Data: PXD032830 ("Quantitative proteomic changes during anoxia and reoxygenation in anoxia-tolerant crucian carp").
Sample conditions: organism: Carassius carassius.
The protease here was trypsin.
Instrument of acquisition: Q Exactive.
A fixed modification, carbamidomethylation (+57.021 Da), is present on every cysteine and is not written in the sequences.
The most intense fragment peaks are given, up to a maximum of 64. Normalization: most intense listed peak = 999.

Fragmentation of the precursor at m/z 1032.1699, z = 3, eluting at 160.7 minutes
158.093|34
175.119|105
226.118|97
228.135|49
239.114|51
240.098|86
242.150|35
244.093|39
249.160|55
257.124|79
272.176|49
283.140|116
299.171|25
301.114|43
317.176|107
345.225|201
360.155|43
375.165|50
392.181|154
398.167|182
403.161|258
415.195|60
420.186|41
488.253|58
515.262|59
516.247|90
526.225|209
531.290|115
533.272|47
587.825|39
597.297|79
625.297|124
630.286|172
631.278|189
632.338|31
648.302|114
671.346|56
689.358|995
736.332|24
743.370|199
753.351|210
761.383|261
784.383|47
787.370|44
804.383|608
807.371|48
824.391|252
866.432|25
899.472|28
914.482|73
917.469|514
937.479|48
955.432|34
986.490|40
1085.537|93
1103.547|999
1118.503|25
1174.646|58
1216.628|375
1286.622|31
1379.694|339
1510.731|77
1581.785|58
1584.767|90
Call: [Gln->pyro-Glu]-QMYLELPQGDKVQAMYIWIDGTGEGLR - 99%
Chemical formula: C139H212N34O42S2; Calculated monoisotopic mass: 3093.4940 Da; Cleavages seen: 13 of 26; Neutral mass: 3093.488 Da; Order taken from the database: Q1-K11, V12-Q13, G23-E24, G25-L26
Fragment ions:
1103.547: y10
689.358: y7
804.383: y8
917.469: y9
1216.628: y11
1379.694: y12
345.225: y3
398.167: int PQGD
283.140: int PQG
531.290: y5
175.119: y1
226.118: int PQ
1085.537: y10-H2O
1584.767: b14
1510.731: y13
415.195: int WID
1581.785: y14
671.346: y7-H2O
228.135: int VQ
784.383: b14-NH3(2+)
787.370: y8-NH3
301.114: int QGD
244.093: int GEG
158.093: y1-NH3
1286.622: b11
632.338: y6
899.472: y9-H2O
299.171: int VQA